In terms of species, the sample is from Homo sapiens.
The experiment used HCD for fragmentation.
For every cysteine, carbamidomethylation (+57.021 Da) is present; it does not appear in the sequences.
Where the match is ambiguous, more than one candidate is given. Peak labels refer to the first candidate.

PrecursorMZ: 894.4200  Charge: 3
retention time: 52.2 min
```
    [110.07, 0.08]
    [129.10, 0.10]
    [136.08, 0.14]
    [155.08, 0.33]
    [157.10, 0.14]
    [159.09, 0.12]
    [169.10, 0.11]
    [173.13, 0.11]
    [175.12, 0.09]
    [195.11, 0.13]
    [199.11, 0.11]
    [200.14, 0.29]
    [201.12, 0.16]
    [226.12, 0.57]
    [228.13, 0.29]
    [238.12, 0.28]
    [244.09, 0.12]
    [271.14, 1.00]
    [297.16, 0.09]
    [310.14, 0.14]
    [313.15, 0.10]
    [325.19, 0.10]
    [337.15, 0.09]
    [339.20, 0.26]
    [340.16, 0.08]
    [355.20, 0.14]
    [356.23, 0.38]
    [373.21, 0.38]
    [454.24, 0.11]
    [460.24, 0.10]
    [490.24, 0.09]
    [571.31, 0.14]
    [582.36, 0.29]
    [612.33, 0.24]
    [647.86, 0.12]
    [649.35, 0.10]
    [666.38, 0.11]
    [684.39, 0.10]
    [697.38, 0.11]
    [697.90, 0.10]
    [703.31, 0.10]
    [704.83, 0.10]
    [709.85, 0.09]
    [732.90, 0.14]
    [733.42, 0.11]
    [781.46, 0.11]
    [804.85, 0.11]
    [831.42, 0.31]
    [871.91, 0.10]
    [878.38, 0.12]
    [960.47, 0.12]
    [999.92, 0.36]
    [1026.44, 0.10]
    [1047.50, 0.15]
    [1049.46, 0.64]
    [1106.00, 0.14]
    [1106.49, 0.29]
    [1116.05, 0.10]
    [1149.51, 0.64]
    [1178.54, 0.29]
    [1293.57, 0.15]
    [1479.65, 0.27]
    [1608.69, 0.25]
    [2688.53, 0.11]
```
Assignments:
y3 373.21
y4 460.24
y7 831.42
y8 960.47
y9 1047.50
y10 1178.54
y11 1293.57
y12 1479.65
y13 1608.69
y13++ 804.85
y14++ 878.38
y16++ 999.92
y17++ 1049.46
y18++ 1106.00
y19++ 1149.51
b2 157.10
b3 271.14
y3-H2O 355.20
b5-NH3 454.24
b7-NH3 666.38
a2 129.10
int(IS-CO) 173.13
int(NI-CO) 200.14
int(IS) 201.12
int(NI) 228.13
int(DQ) 244.09
immonium W 159.09
Best candidate: VGNISLVDQFEWDMSEKENSPEK (prob. 0.99)
Chemical formula: C116H177N29O42S; Monoisotopic mass: 2680.2327 Da; Mass error: +2.1 ppm; Matched intensity: 54%; Precursor neutral mass: 2680.238 Da